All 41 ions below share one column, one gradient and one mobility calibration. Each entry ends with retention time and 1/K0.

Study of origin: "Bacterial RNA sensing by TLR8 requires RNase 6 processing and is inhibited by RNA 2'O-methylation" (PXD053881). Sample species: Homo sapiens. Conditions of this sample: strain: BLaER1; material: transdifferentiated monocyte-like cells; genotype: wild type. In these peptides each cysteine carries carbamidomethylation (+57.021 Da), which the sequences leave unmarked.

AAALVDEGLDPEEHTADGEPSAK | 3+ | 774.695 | 44.0 min | 0.901
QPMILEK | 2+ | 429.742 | 22.1 min | 0.809
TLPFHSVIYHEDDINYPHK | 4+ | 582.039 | 52.5 min | 0.852
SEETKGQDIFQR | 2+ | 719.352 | 18.4 min | 0.971
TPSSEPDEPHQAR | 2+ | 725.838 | 6.6 min | 0.977
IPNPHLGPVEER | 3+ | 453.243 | 30.6 min | 0.724
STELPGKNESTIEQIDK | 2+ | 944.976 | 32.9 min | 1.117
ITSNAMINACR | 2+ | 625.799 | 22.6 min | 0.902
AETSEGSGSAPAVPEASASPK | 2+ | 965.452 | 23.7 min | 1.105
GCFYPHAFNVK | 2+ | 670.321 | 40.5 min | 0.970
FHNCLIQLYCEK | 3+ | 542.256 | 53.0 min | 0.798
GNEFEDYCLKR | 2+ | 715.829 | 32.1 min | 0.997
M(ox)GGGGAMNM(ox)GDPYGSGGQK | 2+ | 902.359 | 13.9 min | 1.051
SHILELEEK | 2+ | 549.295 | 22.6 min | 0.893
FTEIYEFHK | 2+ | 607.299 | 39.6 min | 0.928
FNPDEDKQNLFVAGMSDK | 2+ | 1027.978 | 54.1 min | 1.168
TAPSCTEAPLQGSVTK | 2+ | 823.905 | 26.9 min | 1.038
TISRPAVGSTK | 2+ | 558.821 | 8.0 min | 0.884
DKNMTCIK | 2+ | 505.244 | 7.3 min | 0.825
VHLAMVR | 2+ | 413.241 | 16.5 min | 0.790
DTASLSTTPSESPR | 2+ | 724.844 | 21.3 min | 0.960
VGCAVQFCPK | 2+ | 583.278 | 28.9 min | 0.910
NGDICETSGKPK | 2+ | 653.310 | 5.9 min | 0.961
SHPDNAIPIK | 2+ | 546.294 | 13.1 min | 0.865
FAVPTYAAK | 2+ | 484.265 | 39.7 min | 0.807
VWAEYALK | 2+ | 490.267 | 44.6 min | 0.839
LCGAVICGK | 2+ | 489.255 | 18.7 min | 0.820
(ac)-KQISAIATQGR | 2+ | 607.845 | 33.9 min | 0.956
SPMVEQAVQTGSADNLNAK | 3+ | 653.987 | 42.3 min | 0.915
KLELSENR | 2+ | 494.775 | 9.0 min | 0.833
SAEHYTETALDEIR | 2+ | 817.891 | 43.2 min | 1.032
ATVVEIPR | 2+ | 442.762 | 31.5 min | 0.770
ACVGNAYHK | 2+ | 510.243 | 4.3 min | 0.847
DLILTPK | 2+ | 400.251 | 39.7 min | 0.785
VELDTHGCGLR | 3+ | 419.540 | 22.0 min | 0.763
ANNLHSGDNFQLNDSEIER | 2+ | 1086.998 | 42.0 min | 1.174
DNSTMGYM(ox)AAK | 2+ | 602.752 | 13.0 min | 0.887
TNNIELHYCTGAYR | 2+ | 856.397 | 34.3 min | 1.057
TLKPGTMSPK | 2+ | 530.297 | 8.7 min | 0.895
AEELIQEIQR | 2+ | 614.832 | 46.1 min | 0.900
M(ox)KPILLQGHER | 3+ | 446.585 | 10.0 min | 0.779